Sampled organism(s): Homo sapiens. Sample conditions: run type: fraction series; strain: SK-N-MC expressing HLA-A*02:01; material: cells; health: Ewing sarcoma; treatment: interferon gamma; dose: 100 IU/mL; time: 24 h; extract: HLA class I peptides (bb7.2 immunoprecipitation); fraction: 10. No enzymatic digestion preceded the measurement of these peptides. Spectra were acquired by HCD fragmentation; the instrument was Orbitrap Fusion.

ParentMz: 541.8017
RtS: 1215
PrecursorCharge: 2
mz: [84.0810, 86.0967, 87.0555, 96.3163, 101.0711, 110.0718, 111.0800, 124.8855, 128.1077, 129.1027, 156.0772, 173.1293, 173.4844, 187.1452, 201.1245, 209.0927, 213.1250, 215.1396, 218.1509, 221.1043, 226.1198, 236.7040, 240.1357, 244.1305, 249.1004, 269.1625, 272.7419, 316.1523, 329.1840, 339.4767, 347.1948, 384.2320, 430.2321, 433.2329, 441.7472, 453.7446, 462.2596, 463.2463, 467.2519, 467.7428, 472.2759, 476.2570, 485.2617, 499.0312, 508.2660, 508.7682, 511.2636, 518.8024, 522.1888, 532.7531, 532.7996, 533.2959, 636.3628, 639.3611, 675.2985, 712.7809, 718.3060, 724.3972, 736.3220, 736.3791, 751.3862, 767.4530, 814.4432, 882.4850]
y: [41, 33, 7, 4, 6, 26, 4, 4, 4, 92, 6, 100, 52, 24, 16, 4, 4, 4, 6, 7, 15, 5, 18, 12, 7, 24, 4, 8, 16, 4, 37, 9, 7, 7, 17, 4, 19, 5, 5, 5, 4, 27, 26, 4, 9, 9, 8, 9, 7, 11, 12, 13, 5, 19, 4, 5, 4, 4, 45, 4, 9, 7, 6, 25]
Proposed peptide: SLDKKNQHL [99%]
Mods: none
Calculated mass: 1081.5880 Da
Explained intensity: 45%
Backbone bonds with an ion: 6 of 8
From protein: FYVE and coiled-coil domain-containing protein 1 (FYCO1, Q9BQS8)
Protein positions: 357-365
Taxon: Homo sapiens
Observed mass: 1081.589 Da
Stretches of unproven order: S1-L2, N6-Q7
Annotation:
imm K-NH3 84.0810
imm L/I 86.0967
imm N 87.0555
imm Q 101.0711
imm H 110.0718
a2 173.1293
b2 201.1245
y2 269.1625
b3 316.1523
y6²⁺ 384.2320
y7-NH3²⁺ 433.2329
y7²⁺ 441.7472
b8-H2O²⁺ 467.2519
b8-NH3²⁺ 467.7428
b8²⁺ 476.2570
internal KNQH 508.2660
y4 511.2636
prec-H2O²⁺ 532.7996
prec-NH3²⁺ 533.2959
y5 639.3611
y6 767.4530
b7 814.4432
y7 882.4850